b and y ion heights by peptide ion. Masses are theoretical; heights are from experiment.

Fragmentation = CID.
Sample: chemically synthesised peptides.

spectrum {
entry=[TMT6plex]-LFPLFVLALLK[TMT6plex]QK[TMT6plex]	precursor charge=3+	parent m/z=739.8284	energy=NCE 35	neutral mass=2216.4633
|m/e|abundance|ion|
|:---|:---|:---|
|343.254|260|b1|
|376.276|320|y1|
|431.300|80|y3²⁺|
|487.842|150|y4²⁺|
|490.323|340|b2|
|504.334|290|y2|
|544.384|180|y5²⁺|
|579.902|150|y6²⁺|
|587.375|20|b3|
|636.444|60|y7²⁺|
|685.979|140|y8²⁺|
|700.460|200|b4|
|759.513|60|y9²⁺|
|847.528|170|b5|
|857.575|330|b11²⁺|
|861.592|340|y3|
|864.581|1000|y11²⁺|
|921.605|240|b12²⁺|
|938.115|580|y12²⁺|
|946.596|150|b6|
|974.676|170|y4|
|1059.680|90|b7|
|1087.760|90|y5|
|1130.718|80|b8|
|1158.797|110|y6|
|1243.802|30|b9|
|1271.881|40|y7|
}

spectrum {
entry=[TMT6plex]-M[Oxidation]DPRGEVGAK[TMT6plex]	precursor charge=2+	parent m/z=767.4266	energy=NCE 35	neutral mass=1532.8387
|m/e|abundance|ion|
|:---|:---|:---|
|473.288|11|y7²⁺|
|492.233|211|b2|
|504.334|11|y3|
|521.814|1000|y8²⁺|
|603.403|22|y4|
|745.386|33|b4|
|789.467|22|y6|
|1042.621|422|y8|
}

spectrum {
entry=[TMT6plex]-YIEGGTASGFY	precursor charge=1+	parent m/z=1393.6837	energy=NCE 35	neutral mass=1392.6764
|m/e|abundance|ion|
|:---|:---|:---|
|393.234|40|b1|
|506.318|160|b2|
|635.360|440|b3|
|692.382|140|b4|
|749.403|190|b5|
|850.451|390|b6|
|888.373|10|y9|
|921.488|450|b7|
|1001.457|30|y10|
|1008.520|510|b8|
|1065.541|420|b9|
|1212.610|1000|b10|
}

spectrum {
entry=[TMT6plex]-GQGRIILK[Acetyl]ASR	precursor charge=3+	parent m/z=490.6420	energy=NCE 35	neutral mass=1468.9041
|m/e|abundance|ion|
|:---|:---|:---|
|175.119|240|y1|
|252.150|20|y4²⁺|
|262.151|50|y2|
|287.192|70|b1|
|308.692|100|y5²⁺|
|314.690|1000|b4²⁺|
|333.188|200|y3|
|365.235|20|y6²⁺|
|371.232|150|b5²⁺|
|415.250|220|b2|
|421.777|20|y7²⁺|
|427.774|220|b6²⁺|
|472.272|300|b3|
|484.316|110|b7²⁺|
|503.294|280|y4|
|528.338|90|y9²⁺|
|569.369|830|b8²⁺|
|592.367|110|y10²⁺|
|616.378|460|y5|
|628.373|80|b4|
|729.462|210|y6|
|741.457|40|b5|
|842.546|170|y7|
|854.541|30|b6|
|967.625|30|b7|
}

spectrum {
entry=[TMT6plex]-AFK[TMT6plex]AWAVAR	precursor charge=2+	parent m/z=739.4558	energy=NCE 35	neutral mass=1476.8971
|m/e|abundance|ion|
|:---|:---|:---|
|246.156|30|y2|
|301.207|100|b1|
|301.674|10|y5²⁺|
|337.193|40|y6²⁺|
|345.224|140|y3|
|416.262|90|y4|
|438.789|70|b4²⁺|
|448.276|70|b2|
|515.822|70|y7²⁺|
|531.829|350|b5²⁺|
|567.347|1000|b6²⁺|
|589.356|160|y8²⁺|
|602.341|230|y5|
|616.881|820|b7²⁺|
|652.400|660|b8²⁺|
|673.378|240|y6|
|805.534|170|b3|
|876.571|160|b4|
|1030.636|210|y7|
|1062.650|120|b5|
|1133.687|170|b6|
|1177.704|190|y8|
|1232.756|190|b7|
|1303.793|400|b8|
}

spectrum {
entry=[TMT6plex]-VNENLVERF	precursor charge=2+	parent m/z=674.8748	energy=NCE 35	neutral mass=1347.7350
|m/e|abundance|ion|
|:---|:---|:---|
|322.187|180|y2|
|329.239|140|b1|
|443.282|80|b2|
|451.230|40|y3|
|453.738|10|y7²⁺|
|510.759|390|y8²⁺|
|550.298|90|y4|
|572.324|240|b3|
|592.335|1000|b8²⁺|
|663.382|50|y5|
|686.367|190|b4|
|777.425|230|y6|
|799.451|300|b5|
|898.520|350|b6|
|906.468|40|y7|
|1020.511|270|y8|
|1027.562|360|b7|
}

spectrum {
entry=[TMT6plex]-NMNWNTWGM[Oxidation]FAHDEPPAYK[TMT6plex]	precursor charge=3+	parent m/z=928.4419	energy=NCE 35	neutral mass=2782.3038
|m/e|abundance|ion|
|:---|:---|:---|
|376.276|116|y1|
|402.744|47|y5²⁺|
|539.339|47|y2|
|589.297|47|b3|
|593.309|116|y8²⁺|
|610.376|70|y3|
|628.827|23|y9²⁺|
|702.361|47|y10²⁺|
|707.429|186|y4|
|775.376|70|b4|
|804.482|1000|y5|
|868.387|163|b12²⁺|
|889.419|93|b5|
|897.430|302|y13²⁺|
|933.524|70|y6|
|947.953|23|y14²⁺|
|990.466|721|b6|
|1038.948|47|b15²⁺|
|1048.551|163|y7|
|1122.993|47|b17²⁺|
|1176.546|93|b7|
|1185.610|93|y8|
|1233.567|23|b8|
|1256.647|47|y9|
|1380.603|47|b9|
|1527.671|23|b10|
|1598.708|47|b11|
}

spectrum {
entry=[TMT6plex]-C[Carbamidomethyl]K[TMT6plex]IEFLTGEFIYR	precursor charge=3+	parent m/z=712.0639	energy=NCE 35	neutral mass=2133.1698
|m/e|abundance|ion|
|:---|:---|:---|
|338.182|30|y2|
|374.233|100|b2²⁺|
|390.201|30|b1|
|430.775|100|b3²⁺|
|495.296|680|b4²⁺|
|499.769|10|y8²⁺|
|568.831|370|b5²⁺|
|598.335|190|y4|
|625.373|370|b6²⁺|
|637.824|20|y10²⁺|
|675.896|210|b7²⁺|
|694.366|110|y11²⁺|
|704.407|60|b8²⁺|
|727.377|40|y5|
|768.928|660|b9²⁺|
|784.399|140|y6|
|842.463|550|b10²⁺|
|860.543|10|b3|
|872.995|90|y12²⁺|
|885.446|290|y7|
|899.005|260|b11²⁺|
|980.536|180|b12²⁺|
|989.585|1000|b4|
|998.531|100|y8|
|1136.654|10|b5|
|1145.599|190|y9|
|1249.738|20|b6|
|1274.642|50|y10|
|1387.726|30|y11|
}

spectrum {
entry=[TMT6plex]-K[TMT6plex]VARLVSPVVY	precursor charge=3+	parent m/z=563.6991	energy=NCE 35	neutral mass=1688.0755
|m/e|abundance|ion|
|:---|:---|:---|
|182.081|40|y1|
|281.150|50|y2|
|513.863|10|b5²⁺|
|606.913|50|b7²⁺|
|655.440|20|b8²⁺|
|704.974|1000|b9²⁺|
|754.508|450|b10²⁺|
}

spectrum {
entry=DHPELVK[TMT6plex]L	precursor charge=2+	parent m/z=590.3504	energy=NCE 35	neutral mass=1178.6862
|m/e|abundance|ion|
|:---|:---|:---|
|253.093|500|b2|
|350.146|20|b3|
|415.781|10|y5²⁺|
|464.307|480|y6²⁺|
|479.188|80|b4|
|489.360|310|y2|
|524.803|530|b7²⁺|
|532.837|170|y7²⁺|
|691.341|100|b6|
|701.512|120|y4|
|830.555|70|y5|
|927.608|1000|y6|
}

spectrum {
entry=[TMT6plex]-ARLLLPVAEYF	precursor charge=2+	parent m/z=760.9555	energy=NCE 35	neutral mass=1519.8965
|m/e|abundance|ion|
|:---|:---|:---|
|329.150|60|y2|
|398.784|20|b5²⁺|
|447.310|40|b6²⁺|
|496.845|90|b7²⁺|
|596.884|1000|b9²⁺|
|678.416|690|b10²⁺|
|683.477|40|b4|
|725.350|100|y6|
|796.561|230|b5|
|838.435|20|y7|
|992.682|100|b7|
|1063.719|90|b8|
|1064.603|40|y9|
|1192.761|190|b9|
}

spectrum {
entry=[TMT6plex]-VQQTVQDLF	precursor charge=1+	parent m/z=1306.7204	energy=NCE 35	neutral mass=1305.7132
|m/e|abundance|ion|
|:---|:---|:---|
|457.297|50|b2|
|585.356|90|b3|
|686.403|150|b4|
|785.472|220|b5|
|913.530|190|b6|
|978.489|10|y8|
|1028.557|1000|b7|
|1141.641|550|b8|
}

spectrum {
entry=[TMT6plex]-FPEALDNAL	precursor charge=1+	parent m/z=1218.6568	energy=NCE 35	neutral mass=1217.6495
|m/e|abundance|ion|
|:---|:---|:---|
|377.239|80|b1|
|603.334|180|b3|
|674.371|170|b4|
|787.455|180|b5|
|842.425|310|y8|
|902.482|1000|b6|
|1016.525|320|b7|
|1087.562|510|b8|
}

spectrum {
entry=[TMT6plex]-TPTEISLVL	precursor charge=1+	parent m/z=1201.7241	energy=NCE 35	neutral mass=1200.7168
|m/e|abundance|ion|
|:---|:---|:---|
|529.318|20|b3|
|658.361|190|b4|
|771.445|190|b5|
|858.477|220|b6|
|871.513|40|y8|
|971.561|470|b7|
|1070.630|1000|b8|
}